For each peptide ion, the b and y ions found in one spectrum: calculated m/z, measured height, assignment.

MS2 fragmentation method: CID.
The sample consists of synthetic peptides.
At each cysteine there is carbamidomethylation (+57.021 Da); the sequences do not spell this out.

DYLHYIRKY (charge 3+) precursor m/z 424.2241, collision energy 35
- 233.642 / 2 "y3++"
- 279.098 / 7 "b2+"
- 371.716 / 6 "y5++"
- 440.245 / 20 "y6++"
- 496.787 / 100 "y7++"
- 545.296 / 3 "b8++"
- 578.319 / 5 "y8++"
- 579.361 / 2 "y4+"
- 742.425 / 5 "y5+"

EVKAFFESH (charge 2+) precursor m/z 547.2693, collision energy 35
- 156.077 / 5 "y1+"
- 229.118 / 3 "b2+"
- 243.109 / 29 "y2+"
- 260.114 / 1 "y4++"
- 288.163 / 3 "b5++"
- 357.213 / 8 "b3+"
- 369.166 / 3 "y6++"
- 372.151 / 11 "y3+"
- 426.219 / 7 "b7++"
- 428.250 / 14 "b4+"
- 433.214 / 47 "y7++"
- 469.735 / 8 "b8++"
- 482.748 / 100 "y8++"
- 519.220 / 38 "y4+"
- 575.319 / 9 "b5+"
- 666.288 / 50 "y5+"
- 722.387 / 5 "b6+"
- 737.325 / 58 "y6+"
- 851.430 / 9 "b7+"
- 865.420 / 19 "y7+"
- 938.462 / 9 "b8+"

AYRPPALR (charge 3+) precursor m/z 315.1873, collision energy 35
- 175.119 / 2 "y1+"
- 196.108 / 1 "b3++"
- 235.108 / 10 "b2+"
- 244.634 / 1 "b4++"
- 277.176 / 3 "y5++"
- 288.203 / 6 "y2+"
- 293.161 / 3 "b5++"
- 328.679 / 5 "b6++"
- 355.227 / 100 "y6++"
- 359.240 / 5 "y3+"
- 385.221 / 1 "b7++"
- 391.209 / 3 "b3+"
- 436.759 / 49 "y7++"
- 456.293 / 3 "y4+"
- 488.262 / 1 "b4+"